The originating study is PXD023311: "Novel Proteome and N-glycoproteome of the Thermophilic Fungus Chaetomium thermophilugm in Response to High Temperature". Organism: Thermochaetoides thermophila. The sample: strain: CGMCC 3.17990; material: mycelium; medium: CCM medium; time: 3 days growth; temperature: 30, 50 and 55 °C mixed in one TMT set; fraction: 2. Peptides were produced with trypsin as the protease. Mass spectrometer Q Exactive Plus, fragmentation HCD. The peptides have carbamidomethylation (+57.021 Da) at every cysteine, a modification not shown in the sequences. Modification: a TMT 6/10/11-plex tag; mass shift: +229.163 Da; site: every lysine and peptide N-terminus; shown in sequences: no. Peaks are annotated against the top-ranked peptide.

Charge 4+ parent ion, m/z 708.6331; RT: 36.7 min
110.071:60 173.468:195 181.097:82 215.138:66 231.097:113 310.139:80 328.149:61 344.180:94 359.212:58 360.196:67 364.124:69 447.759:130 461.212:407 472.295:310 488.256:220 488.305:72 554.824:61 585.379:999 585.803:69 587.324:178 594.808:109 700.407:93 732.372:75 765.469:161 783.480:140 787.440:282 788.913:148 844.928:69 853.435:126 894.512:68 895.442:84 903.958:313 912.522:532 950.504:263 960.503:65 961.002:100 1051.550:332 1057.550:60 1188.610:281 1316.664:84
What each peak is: 360.20: y3, 488.26: y4, 587.32: y5, 700.41: y6, 787.44: y7, 950.50: y8, 1051.55: y9, 1188.61: y10, 594.81: y10++, 1316.66: y11, 732.37: y12++, 788.91: y13++, 853.44: y14++, 903.96: y15++, 960.50: y16++, 359.21: b1, 472.30: b2, 585.38: b3, 783.48: b5, 912.52: b6, 585.80: y10-H2O++, 844.93: y14-NH3++, 895.44: y15-NH3++, 765.47: b5-H2O, 894.51: b6-H2O, 1057.55: b16-H2O++, 215.14: internal IT, 231.10: internal TE, 310.14: internal PTE-H2O, 328.15: internal PTE, 344.18: internal TEI, 110.07: immonium H, 961.00: y16++ isotope
Sequences that fit:
- ELLPTEITELFQHTYSLVQNAR | 0.99
Modified residues: only the fixed ones; Monoisotopic mass: 2830.5068 Da; Intensity explained: 85%; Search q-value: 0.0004; Protein match: 2-isopropylmalate synthase (CTHT_0012270, G0S142); Protein's organism: Chaetomium thermophilum; Residues whose order the peaks leave open: P4-T5, N20-R22